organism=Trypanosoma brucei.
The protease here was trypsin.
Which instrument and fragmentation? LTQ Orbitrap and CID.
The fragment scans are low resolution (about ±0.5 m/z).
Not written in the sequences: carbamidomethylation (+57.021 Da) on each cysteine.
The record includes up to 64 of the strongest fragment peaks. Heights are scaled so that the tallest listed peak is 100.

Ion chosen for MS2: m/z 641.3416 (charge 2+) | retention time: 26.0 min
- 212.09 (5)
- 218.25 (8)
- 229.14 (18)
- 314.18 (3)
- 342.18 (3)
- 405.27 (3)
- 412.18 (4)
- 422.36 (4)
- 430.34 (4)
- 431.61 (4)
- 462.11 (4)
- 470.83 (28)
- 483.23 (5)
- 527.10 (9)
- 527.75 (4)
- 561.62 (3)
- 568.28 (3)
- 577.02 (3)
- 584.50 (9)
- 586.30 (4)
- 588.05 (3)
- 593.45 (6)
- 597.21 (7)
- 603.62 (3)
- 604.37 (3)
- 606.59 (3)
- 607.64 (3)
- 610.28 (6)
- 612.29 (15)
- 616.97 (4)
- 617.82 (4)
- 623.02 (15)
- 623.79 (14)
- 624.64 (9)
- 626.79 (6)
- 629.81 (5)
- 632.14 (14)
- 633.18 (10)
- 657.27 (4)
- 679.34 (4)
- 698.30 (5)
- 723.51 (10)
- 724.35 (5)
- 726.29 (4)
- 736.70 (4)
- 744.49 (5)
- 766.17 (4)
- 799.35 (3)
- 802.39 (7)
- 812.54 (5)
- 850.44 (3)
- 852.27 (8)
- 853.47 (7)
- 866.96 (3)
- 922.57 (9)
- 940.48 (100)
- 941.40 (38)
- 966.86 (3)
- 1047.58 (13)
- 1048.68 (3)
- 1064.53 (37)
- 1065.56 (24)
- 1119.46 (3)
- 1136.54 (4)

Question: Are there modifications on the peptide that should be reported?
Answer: No, nothing to report.

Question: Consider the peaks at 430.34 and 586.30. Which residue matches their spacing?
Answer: The residue matching the gap of 155.96 is arginine (R), residue mass 156.10.

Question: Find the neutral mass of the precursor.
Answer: Computed: 1280.669 Da. Method: (m/z − 1.00728) × 2.

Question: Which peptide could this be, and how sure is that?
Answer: NGGLPWARPDAK
Confidence: 0.99
Not ruled out: none close

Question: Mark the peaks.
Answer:
218.25 → y2
430.34 → y4
586.30 → y5
940.48 → y8
470.83 → y8²⁺
584.50 → y11²⁺
229.14 → b3
342.18 → b4
1064.53 → b10
412.18 → y4-H2O
922.57 → y8-H2O
212.09 → b3-NH3
679.34 → b7-NH3
1047.58 → b10-NH3
314.18 → a4
632.14 → precursor-H2O²⁺
941.40 → y8 iso1
1048.68 → b10-NH3 iso1
1065.56 → b10 iso1

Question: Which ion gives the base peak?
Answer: The annotation at m/z 940.48 is y8, which stands for the last 8 residues (PWARPDAK), charge 1+.

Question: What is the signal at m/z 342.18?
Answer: The ion observed at m/z 342.18 is b4. It represents the first 4 residues (NGGL), charge 1+.